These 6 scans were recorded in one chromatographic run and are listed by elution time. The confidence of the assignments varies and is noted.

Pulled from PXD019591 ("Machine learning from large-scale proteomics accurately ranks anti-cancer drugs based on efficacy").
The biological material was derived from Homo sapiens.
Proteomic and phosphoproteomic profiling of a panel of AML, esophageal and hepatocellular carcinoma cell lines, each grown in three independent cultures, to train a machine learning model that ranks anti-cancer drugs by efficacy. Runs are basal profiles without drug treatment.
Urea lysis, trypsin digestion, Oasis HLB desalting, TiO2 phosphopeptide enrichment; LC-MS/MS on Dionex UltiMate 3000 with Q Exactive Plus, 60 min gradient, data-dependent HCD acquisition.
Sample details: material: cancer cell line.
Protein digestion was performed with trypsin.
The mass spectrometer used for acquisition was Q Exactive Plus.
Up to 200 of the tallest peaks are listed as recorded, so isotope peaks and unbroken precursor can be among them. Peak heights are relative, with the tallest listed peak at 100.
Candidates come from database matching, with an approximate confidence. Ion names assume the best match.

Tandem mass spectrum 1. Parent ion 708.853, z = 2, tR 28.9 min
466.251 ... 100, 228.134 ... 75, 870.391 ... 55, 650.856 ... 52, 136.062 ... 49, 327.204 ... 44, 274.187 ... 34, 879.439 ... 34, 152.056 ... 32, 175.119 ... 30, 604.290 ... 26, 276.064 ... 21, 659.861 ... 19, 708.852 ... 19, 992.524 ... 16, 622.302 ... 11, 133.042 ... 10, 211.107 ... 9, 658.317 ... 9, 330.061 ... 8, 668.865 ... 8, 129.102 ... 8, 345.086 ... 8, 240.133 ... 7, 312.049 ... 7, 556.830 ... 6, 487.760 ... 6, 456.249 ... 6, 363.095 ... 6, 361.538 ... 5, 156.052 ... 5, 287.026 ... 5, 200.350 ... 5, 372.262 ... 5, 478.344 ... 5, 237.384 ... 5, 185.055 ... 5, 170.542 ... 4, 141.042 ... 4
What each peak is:
175.12  y1
466.25  y4
228.13  b2
327.20  b3
622.30  y6-H3PO4
879.44  y8-H3PO4
992.52  y9-H3PO4
211.11  b2-NH3
659.86  precursor-H3PO4(2+)
708.85  precursor(2+)
Suggested sequence: LNVLEKSS(+79.97)PGHR
Reliability: 0.85
Competing matches: LNVLEKS(+79.97)SPGHR - 0.15
Same sequence; the site is what is uncertain.
Theoretical neutral mass: 1415.6922 Da; Cleavages seen: 4 of 11; Taxon: Homo sapiens; Measured neutral mass: 1415.691 Da

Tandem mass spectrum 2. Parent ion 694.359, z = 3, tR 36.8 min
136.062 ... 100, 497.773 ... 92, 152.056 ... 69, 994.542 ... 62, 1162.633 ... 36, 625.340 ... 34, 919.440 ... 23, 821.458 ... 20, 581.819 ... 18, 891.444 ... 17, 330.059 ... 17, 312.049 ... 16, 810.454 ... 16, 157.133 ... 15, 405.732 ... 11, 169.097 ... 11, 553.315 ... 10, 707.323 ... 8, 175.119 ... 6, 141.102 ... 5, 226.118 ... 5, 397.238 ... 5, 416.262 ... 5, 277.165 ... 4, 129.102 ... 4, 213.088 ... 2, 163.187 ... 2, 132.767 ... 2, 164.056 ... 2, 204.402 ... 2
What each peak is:
175.12  y1
416.26  y4
553.32  y5
277.17  y5(2+)
810.45  y8
405.73  y8(2+)
994.54  y10
497.77  y10(2+)
1162.63  y12
581.82  y12(2+)
919.44  b9
625.34  b7-H3PO4
821.46  b9-H3PO4
157.13  a2
891.44  a9
141.10  PA-CO internal
169.10  PA internal
Suggested sequence: ALSGRAS(+79.97)PVPAPSSGLHAAVR
Reliability: 0.75
Competing matches: ALS(+79.97)GRASPVPAPSSGLHAAVR - 0.15
Same sequence; the site is what is uncertain.
Taxon: Homo sapiens; Measured neutral mass: 2080.055 Da

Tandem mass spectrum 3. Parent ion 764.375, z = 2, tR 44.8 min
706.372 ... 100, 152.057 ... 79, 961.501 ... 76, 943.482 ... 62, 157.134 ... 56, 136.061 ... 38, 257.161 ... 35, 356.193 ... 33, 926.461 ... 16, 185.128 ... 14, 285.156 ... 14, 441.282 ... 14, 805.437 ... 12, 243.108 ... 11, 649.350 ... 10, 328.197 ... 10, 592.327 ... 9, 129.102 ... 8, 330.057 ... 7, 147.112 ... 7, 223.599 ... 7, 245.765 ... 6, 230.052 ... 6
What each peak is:
147.11  y1
592.33  y6
649.35  y7
706.37  y8
805.44  y9
185.13  b2
356.19  b5
129.10  y1-H2O
961.50  y11-H3PO4
157.13  a2
328.20  a5
285.16  IGGG internal
Suggested sequence: AIGGGLS(+79.97)SVGGGSSTIK
Reliability: 0.65
Competing matches: AIGGGLSS(+79.97)VGGGSSTIK - 0.35
Same sequence; the site is what is uncertain.
Measured neutral mass: 1526.735 Da

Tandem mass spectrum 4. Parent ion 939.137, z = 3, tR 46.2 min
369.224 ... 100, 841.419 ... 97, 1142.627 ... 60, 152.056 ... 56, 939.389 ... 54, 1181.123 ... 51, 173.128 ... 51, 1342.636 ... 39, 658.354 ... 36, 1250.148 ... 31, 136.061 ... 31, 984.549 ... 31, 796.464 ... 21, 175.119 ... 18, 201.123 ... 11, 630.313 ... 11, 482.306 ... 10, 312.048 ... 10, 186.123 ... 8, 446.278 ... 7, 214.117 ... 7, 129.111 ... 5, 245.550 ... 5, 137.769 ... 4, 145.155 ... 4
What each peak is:
175.12  y1
369.22  y3
482.31  y4
796.46  y7
984.55  y9
1142.63  y11
1181.12  y24(2+)
201.12  b2
173.13  a2
Suggested sequence: TVSS(+79.97)PPTSPRPGSAATVSASTSNIIPPR
Reliability: 0.70
Competing matches: TVS(+79.97)SPPTSPRPGSAATVSASTSNIIPPR - 0.15
Same sequence; the site is what is uncertain.
Taxon: Homo sapiens; Measured neutral mass: 2814.389 Da

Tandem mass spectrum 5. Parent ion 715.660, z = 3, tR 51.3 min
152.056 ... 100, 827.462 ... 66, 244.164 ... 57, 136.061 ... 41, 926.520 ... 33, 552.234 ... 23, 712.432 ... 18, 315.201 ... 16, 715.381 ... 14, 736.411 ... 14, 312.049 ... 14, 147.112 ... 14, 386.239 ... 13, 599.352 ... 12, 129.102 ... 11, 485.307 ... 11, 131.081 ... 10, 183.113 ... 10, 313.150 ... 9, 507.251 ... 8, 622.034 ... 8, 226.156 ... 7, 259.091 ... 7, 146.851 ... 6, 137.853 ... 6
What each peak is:
147.11  y1
244.16  y2
315.20  y3
386.24  y4
485.31  y5
599.35  y6
712.43  y7
827.46  y8
926.52  y9
129.10  y1-H2O
226.16  y2-H2O
131.08  a2
Suggested sequence: TGTC(+57.02)RIS(+79.97)M(+15.99)SEVDLNVAAPK
Reliability: 0.35
Competing matches: TGTC(+57.02)RISM(+15.99)S(+79.97)EVDLNVAAPK - 0.25; TGT(+79.97)C(+57.02)RISM(+15.99)SEVDLNVAAPK - 0.20; T(+79.97)GTC(+57.02)RISM(+15.99)SEVDLNVAAPK - 0.15
Same sequence; the site is what is uncertain.
Taxon: Homo sapiens; Measured neutral mass: 2143.958 Da

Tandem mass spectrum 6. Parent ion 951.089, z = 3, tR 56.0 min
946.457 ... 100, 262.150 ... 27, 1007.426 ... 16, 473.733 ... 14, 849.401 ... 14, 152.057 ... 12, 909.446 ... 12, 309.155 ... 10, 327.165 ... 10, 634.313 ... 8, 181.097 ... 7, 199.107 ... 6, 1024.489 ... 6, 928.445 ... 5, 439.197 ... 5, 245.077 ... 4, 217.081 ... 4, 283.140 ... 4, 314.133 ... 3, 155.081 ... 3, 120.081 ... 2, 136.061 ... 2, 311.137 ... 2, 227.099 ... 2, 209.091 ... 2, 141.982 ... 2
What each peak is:
262.15  y2
634.31  y6
849.40  y9
946.46  y10
473.73  y10(2+)
928.45  y10-H2O
155.08  PG internal
181.10  PT-H2O internal
199.11  PT internal
283.14  QPG internal
309.16  PTQ-H2O internal
327.17  PTQ internal
120.08  imm F
Suggested sequence: AS(+79.97)SLNFLNKS(+79.97)VEEPTQPGGTGLSDSR
Reliability: 0.15
Competing matches: ASS(+79.97)LNFLNKS(+79.97)VEEPTQPGGTGLSDSR - 0.15; AS(+79.97)S(+79.97)LNFLNKSVEEPTQPGGTGLSDSR - 0.10; AS(+79.97)SLNFLNKSVEEPT(+79.97)QPGGTGLSDSR - 0.10
Same sequence; the site is what is uncertain.
Measured neutral mass: 2850.245 Da